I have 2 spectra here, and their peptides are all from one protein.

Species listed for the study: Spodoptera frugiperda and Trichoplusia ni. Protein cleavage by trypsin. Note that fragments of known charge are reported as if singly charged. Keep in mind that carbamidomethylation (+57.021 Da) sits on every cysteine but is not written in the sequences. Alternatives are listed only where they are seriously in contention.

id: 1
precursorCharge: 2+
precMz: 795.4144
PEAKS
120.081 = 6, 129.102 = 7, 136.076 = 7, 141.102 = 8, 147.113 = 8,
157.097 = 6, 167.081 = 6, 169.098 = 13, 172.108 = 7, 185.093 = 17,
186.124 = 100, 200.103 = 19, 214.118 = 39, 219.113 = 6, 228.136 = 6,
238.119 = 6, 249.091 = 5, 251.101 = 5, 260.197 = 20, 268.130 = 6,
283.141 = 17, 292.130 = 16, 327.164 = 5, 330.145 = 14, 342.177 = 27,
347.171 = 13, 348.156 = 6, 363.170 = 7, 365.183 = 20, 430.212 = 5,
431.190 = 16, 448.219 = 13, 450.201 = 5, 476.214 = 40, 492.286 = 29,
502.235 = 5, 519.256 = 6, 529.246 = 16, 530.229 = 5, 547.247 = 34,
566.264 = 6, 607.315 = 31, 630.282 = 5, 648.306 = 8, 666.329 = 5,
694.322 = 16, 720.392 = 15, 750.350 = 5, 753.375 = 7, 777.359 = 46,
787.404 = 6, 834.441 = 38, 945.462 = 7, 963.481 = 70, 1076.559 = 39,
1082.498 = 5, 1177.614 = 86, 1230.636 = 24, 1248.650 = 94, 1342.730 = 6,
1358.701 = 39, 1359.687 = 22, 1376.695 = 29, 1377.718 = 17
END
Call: NVQATLENIDTMLK
Confidence: 0.99
Marked peaks: 147.113 y1; 260.197 y2; 492.286 y4; 607.315 y5; 720.392 y6; 834.441 y7; 963.481 y8; 1076.559 y9; 1177.614 y10; 1248.650 y11; 1376.695 y12; 214.118 b2; 342.177 b3; 129.102 y1-H2O; 945.462 y8-H2O; 1230.636 y11-H2O; 1358.701 y12-H2O; 1359.687 y12-NH3; 186.124 a2; 172.108 int. QA-CO; 200.103 int. QA; 228.136 int. VQ

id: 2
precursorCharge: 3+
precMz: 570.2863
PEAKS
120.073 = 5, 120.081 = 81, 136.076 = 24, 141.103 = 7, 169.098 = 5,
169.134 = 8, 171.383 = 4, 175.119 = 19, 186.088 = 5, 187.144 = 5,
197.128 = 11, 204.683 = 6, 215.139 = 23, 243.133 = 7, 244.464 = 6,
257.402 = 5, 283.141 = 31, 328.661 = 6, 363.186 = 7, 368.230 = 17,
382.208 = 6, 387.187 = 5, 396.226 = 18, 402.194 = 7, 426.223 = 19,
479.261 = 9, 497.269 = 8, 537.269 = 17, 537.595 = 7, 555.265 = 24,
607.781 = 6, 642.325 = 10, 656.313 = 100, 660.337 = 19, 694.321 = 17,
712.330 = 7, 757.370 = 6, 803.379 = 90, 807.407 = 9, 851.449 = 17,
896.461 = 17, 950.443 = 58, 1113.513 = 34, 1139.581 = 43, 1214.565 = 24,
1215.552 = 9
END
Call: VPANITYFFTENHR
Confidence: 0.99
Marked peaks: 175.119 y1; 426.223 y3; 555.265 y4; 656.313 y5; 328.661 y5++; 803.379 y6; 402.194 y6++; 950.443 y7; 1113.513 y8; 1214.565 y9; 607.781 y9++; 197.128 b2; 382.208 b4; 712.330 y11-H2O++; 169.134 a2; 141.103 int. PA-CO; 169.098 int. PA; 186.088 int. AN; 187.144 int. IT-CO; 215.139 int. IT; 283.141 int. PAN; 396.226 int. PANI; 497.269 int. PANIT; 660.337 int. PANITY; 120.081 imm. F; 136.076 imm. Y

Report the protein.
Structural maintenance of chromosomes protein 5 (LOC113499235, A0A7E5W5D6, Trichoplusia ni).

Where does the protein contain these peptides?
VPANITYFFTENHR (569-582), NVQATLENIDTMLK (762-775).

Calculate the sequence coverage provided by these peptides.
The sequence coverage is 28 of 1049 residues, equal to 3%.